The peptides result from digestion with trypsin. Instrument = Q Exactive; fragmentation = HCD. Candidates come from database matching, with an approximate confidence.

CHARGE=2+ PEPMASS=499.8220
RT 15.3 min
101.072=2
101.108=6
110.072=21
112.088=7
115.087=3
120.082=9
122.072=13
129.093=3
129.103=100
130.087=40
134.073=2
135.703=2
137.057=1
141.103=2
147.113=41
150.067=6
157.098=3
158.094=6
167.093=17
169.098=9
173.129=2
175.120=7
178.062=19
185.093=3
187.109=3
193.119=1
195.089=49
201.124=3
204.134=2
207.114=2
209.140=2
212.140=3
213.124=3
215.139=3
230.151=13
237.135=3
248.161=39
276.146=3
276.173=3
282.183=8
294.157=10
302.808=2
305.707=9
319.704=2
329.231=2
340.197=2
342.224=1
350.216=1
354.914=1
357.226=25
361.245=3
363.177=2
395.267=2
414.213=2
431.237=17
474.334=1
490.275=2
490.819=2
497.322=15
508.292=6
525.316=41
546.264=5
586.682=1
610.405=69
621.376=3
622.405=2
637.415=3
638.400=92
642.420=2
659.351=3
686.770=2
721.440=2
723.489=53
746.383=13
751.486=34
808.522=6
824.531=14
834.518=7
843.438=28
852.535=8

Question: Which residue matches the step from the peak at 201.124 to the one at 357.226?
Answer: The difference is 156.102, which corresponds to arginine (R), residue mass 156.101.

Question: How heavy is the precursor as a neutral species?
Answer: Neutral mass: 997.629 Da; formula: (m/z − 1.00728) × 2.

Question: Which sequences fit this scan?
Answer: LSRPAIITK
Reliability: very strong, 99%

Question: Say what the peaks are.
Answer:
  101.108 immonium K
  112.088 immonium R-NH3
  129.103 y1-H2O
  130.087 y1-NH3
  147.113 y1
  173.129 a2
  201.124 b2
  230.151 y2-H2O
  248.161 y2
  282.183 int(PAI)
  319.704 b6 2+
  329.231 a3
  340.197 b3-NH3
  357.226 b3
  361.245 y3
  395.267 int(PAII)
  474.334 y4
  490.819 precursor-H2O 2+
  497.322 a5
  508.292 b5-NH3
  525.316 b5
  610.405 a6
  621.376 b6-NH3
  638.400 b6
  642.420 y6
  723.489 a7
  751.486 b7
  834.518 b8-H2O
  852.535 b8

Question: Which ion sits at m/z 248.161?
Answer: The peak at m/z 248.161 comes from y2, that is, the last 2 residues (TK), charge 1+.

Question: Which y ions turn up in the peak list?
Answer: y1, y2, y3, y4 and y6.

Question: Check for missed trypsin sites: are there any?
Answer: Count: 0.